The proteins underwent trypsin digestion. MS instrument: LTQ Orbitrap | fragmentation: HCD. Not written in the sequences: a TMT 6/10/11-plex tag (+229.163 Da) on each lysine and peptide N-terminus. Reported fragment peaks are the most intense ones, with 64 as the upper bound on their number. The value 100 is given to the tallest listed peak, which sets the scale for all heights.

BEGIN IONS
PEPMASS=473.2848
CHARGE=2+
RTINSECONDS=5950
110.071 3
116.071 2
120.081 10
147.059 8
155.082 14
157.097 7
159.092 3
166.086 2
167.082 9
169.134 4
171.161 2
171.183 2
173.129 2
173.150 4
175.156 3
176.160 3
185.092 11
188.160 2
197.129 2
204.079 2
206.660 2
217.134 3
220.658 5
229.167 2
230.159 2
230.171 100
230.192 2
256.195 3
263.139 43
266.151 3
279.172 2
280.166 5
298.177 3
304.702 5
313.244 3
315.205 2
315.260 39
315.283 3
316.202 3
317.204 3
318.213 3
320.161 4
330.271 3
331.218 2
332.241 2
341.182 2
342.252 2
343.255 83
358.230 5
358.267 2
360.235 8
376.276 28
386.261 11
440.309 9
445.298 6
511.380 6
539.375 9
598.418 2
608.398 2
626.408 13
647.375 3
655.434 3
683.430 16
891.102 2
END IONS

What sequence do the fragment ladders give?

The precursor ion at m/z 473.2848 carries charge 2+, so its neutral mass is 944.555 Da.

Reading from the C-terminal end, the y series starts at water plus a proton (19.018):
y1 166.086: +147.068 = F
y2 263.139: +97.053 = P
y3 320.161: +57.022 = G
Intact peptide (MH+) less the final y ion: 625.40 = a gap, not read here

b ions read from the N-terminal end; the starting point is a proton (1.007):
b1 343.255: +342.248 = L/I with the terminal +229.16
b2 440.309: +97.054 = P
b3 539.375: +99.066 = V
b4 626.408: +87.033 = S
b5 683.430: +57.022 = G
From the final b ion to the full peptide (MH+, water subtracted): 244.12 = a gap that may be F + P, or L/I + M (this step gives no order)

The matched peptide is IPVSGPF, calculated mass 944.553 Da. The mass differences alone cannot distinguish L from I.

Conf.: 98%
What each peak is: y1 = 166.086, y2 = 263.139, y3 = 320.161, b1 = 343.255, b2 = 440.309, b3 = 539.375, b4 = 626.408, b5 = 683.430, b4-H2O = 608.398, a1 = 315.260, a3 = 511.380, a4 = 598.418, a5 = 655.434, int(GP) = 155.082, int(PV-CO) = 169.134, int(PV) = 197.129, int(PVSG) = 341.182, Imm-F = 120.081, tag ion = 230.171